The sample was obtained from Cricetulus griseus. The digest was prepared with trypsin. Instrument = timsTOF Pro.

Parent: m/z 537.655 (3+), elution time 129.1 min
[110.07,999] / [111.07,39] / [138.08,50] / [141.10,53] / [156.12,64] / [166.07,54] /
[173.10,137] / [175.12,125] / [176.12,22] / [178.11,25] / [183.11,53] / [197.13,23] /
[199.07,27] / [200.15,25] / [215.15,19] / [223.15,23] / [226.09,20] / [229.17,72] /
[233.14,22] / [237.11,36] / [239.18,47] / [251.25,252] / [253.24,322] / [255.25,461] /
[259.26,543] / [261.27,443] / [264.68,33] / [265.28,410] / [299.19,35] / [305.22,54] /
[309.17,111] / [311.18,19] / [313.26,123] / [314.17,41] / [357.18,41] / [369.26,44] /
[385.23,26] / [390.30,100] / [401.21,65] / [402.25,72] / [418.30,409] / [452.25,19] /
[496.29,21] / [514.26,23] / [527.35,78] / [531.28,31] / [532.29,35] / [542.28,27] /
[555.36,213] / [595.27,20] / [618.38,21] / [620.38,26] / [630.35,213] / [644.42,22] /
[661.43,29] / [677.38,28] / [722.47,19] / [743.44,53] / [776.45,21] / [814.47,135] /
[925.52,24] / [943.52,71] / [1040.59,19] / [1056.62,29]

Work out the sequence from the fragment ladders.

Precursor at m/z 537.655 and 3+, hence neutral mass 1609.943 Da.

The y-ion series, read from the C-terminus, with a start of 19.018 (water plus a proton):
y1 175.12: +156.10 = R
y3 402.25: +227.13 = a gap (could be A + R, or L/I + N, or Q + V, in either order)
y4 531.28: +129.03 = E
y5 630.35: +99.07 = V
y6 743.44: +113.09 = L/I
y7 814.47: +71.03 = A
y8 943.52: +129.05 = E
y9 1056.62: +113.10 = L/I
The whole peptide (MH+) lies 554.33 above the last y ion, matching a gap (could be H + L/I, after taking off the terminal +304.21, in either order)

b ladder (N-terminus first), start = proton (1.007):
b1 418.30: +417.29 = L/I with the terminal +304.21
b2 555.36: +137.06 = H

These singly charged ions give only part of the sequence: (tmtpro)-LHLEALVE<gap 227.13>R. Leu and Ile weigh the same, so both are written L.

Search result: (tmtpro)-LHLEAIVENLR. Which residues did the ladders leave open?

227.13: NL, 227.127 by calculation
Calculated mass 1609.948 Da; observed 1609.943 Da.

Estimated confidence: very high
Peak labels: 110.07 [Imm-H], 111.07 [Imm-H 13C], 175.12 [y1], 305.22 [intact tag], 314.17 [internal LEA], 357.18 [internal ENL], 390.30 [a1], 402.25 [y3], 418.30 [b1], 514.26 [y4-NH3], 527.35 [a2], 531.28 [y4], 555.36 [b2], 630.35 [y5], 743.44 [y6], 814.47 [y7], 925.52 [y8-H2O], 943.52 [y8], 1056.62 [y9]